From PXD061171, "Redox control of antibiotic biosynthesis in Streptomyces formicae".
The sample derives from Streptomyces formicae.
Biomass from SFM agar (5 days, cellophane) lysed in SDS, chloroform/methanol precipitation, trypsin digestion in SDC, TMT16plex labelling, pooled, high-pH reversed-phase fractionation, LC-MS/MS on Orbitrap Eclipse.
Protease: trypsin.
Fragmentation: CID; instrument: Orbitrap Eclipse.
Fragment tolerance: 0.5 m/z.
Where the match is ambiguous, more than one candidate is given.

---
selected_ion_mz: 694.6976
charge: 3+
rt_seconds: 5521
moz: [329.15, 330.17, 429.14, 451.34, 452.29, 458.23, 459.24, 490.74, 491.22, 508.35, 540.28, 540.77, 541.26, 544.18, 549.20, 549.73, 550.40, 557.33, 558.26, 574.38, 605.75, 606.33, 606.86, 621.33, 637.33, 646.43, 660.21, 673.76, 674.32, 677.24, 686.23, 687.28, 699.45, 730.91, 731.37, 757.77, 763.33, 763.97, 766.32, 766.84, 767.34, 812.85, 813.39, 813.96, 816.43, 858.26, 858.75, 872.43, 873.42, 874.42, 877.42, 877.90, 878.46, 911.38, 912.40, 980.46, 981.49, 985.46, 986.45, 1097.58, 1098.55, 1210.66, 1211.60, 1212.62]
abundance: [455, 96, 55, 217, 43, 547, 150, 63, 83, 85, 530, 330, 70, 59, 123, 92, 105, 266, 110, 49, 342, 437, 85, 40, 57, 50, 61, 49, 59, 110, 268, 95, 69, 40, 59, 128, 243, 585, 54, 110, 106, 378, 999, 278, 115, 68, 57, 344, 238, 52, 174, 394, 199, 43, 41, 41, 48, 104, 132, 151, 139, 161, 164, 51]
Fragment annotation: y3 = 329.15, y4 = 458.23, y5 = 557.33, y6 = 686.23, y7 = 872.43, y8 = 985.46, b5 = 911.38, b7 = 1097.58, b7^2 = 549.20, b8 = 1210.66, b8^2 = 606.33, b10^2 = 763.33, b11^2 = 813.39, b12^2 = 877.90, b6-18 = 980.46, b6-17 = 981.49, b7-18^2 or y5-17 = 540.28, y4 M+1 = 459.24, y5 M+1 = 558.26, y6 M+1 = 687.28, y7 M+1 = 873.42
Likeliest peptide: (+304.21)-YNDTLSVIWEVEPGR
Reliability: firm
Elemental formula: C88[13C]7H145N21[15N]2O29
Mass error: -2.1 ppm
Intensity explained: 53%
Taxon: Streptomyces formicae
Order not shown by the fragments: Y1-L5, S6-V7, P13-R15